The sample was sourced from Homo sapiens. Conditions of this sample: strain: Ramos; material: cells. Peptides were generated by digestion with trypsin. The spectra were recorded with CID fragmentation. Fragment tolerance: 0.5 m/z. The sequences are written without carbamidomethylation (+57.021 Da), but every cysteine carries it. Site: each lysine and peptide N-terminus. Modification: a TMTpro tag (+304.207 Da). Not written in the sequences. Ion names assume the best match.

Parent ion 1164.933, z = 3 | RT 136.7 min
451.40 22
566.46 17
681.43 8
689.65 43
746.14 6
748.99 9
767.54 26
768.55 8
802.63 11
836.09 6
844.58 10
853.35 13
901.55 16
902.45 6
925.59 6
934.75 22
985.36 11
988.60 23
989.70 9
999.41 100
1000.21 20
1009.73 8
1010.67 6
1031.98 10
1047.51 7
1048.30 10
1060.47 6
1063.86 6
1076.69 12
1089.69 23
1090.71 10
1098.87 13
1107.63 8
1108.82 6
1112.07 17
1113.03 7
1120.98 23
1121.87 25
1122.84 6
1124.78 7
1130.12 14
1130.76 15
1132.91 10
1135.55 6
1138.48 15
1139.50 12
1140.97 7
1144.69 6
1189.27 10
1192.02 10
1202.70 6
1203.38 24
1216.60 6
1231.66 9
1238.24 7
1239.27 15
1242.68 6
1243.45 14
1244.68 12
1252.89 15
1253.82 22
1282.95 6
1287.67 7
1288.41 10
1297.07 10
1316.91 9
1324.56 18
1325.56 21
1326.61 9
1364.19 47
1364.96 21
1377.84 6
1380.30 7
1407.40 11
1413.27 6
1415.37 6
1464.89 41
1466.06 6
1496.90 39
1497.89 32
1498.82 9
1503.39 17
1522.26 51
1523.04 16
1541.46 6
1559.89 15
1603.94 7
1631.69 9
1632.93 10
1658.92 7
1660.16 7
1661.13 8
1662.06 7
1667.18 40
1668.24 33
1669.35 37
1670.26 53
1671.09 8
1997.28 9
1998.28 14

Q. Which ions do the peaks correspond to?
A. 451.40 y1 | 566.46 y2 | 681.43 y3 | 844.58 y4 | 901.55 y5 | 988.60 y6 | 1089.69 y7 | 1496.90 y10 | 748.99 y10²⁺ | 1242.68 y18²⁺ | 767.54 b4 | 1009.73 b6 | 1377.84 b9 | 689.65 b9²⁺ | 746.14 b10²⁺ | 1603.94 b11 | 802.63 b11²⁺ | 853.35 b12²⁺ | 934.75 b13²⁺ | 1997.28 b14 | 999.41 b14²⁺ | 1047.51 b15²⁺ | 1202.70 b17²⁺ | 1297.07 b19²⁺ | 1325.56 b20²⁺ | 925.59 b13-H2O²⁺ | 1287.67 b19-H2O²⁺ | 768.55 b4 isotope | 902.45 y5 isotope | 989.70 y6 isotope | 1010.67 b6 isotope | 1090.71 y7 isotope | 1497.89 y10 isotope

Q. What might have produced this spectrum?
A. AIYDIERPDLITYEPFYTSGYDDK, 0.99

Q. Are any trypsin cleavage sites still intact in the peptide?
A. Zero.

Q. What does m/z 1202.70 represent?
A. The peak at m/z 1202.70 belongs to b17²⁺, i.e. the first 17 residues (AIYDIERPDLITYEPFY), charge 2+.